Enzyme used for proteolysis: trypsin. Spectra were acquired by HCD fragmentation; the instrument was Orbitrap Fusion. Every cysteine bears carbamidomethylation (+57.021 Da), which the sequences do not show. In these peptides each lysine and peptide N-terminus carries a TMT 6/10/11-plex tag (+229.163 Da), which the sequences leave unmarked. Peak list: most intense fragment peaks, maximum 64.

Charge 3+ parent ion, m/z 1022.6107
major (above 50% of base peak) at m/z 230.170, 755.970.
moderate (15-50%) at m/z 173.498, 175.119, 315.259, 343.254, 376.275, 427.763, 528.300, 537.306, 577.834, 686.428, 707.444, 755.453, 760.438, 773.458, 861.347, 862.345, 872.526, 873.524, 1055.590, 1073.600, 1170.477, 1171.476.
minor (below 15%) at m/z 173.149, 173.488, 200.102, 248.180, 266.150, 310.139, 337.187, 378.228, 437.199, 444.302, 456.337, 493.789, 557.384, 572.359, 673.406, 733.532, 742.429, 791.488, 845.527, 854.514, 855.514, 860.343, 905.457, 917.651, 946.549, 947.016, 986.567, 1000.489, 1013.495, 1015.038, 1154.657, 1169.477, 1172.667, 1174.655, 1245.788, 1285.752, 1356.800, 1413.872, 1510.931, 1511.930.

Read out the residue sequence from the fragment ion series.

Since the precursor at m/z 1022.6107 has charge 3+, its neutral mass is 3064.810 Da.

y series (read from the C-terminus; start 19.018, water plus a proton):
y1 376.275: +357.257 = K(+229.16)
y2 733.532: +357.257 = K(+229.16)
y4 917.651: +184.119 = possibly A + L/I (order not shown)
y(n) 1245.788: +328.137 = a gap of unknown composition
y(n) 1413.872: +168.084 = possibly A + P (order not shown)
y(n) 1510.931: +97.059 = P
MH+ - last y ion: 1554.89 = a gap of unknown composition

b ions: N-terminus first, starting mass one proton (1.007):
b1 343.254: +342.247 = L/I with the terminal +229.16
b2 456.337: +113.083 = L/I
b3 557.384: +101.047 = T
b4 686.428: +129.044 = E
b5 773.458: +87.030 = S
b6 872.526: +99.068 = V
b7 986.567: +114.041 = N
b8 1073.600: +87.033 = S
b9 1172.667: +99.067 = V
b10 1285.752: +113.085 = L/I
b11 1356.800: +71.048 = A

Given the precursor mass, the b ion at 1356.800 and the y ion at 1510.931 break bonds that are 199.09 apart: possibly A + Q (order not shown)

That gives LLTESVNSVLA(199.09 Da)P(168.084 Da)(328.137 Da)(184.119 Da)KK; these steps do not settle the rest. Each L may be isoleucine.

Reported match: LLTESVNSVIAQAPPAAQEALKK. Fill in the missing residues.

199.09 = QA (calculated 199.096)
168.084 = PA (calculated 168.090)
328.137 = AQE (calculated 328.138)
184.119 = AL (calculated 184.121)
Calculated mass 3064.810 Da; observed 3064.810 Da.

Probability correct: 0.99
Ion assignments:
200.102	AQ internal
230.170	tag ion
266.150	APP internal
315.259	a(1)
337.187	APPA internal
343.254	b(1)
376.275	y(1)
456.337	b(2)
557.384	b(3)
686.428	b(4)
707.444	y(9)²⁺
733.532	y(2)
755.453	b(5)-H2O
755.970	y(10)²⁺
773.458	b(5)
791.488	y(11)²⁺
854.514	b(6)-H2O
855.514	y(12)²⁺
872.526	b(6)
917.651	y(4)
986.567	b(7)
1055.590	b(8)-H2O
1073.600	b(8)
1154.657	b(9)-H2O
1172.667	b(9)
1245.788	y(7)
1285.752	b(10)
1356.800	b(11)
1413.872	y(9)
1510.931	y(10)
1511.930	y(10) isotope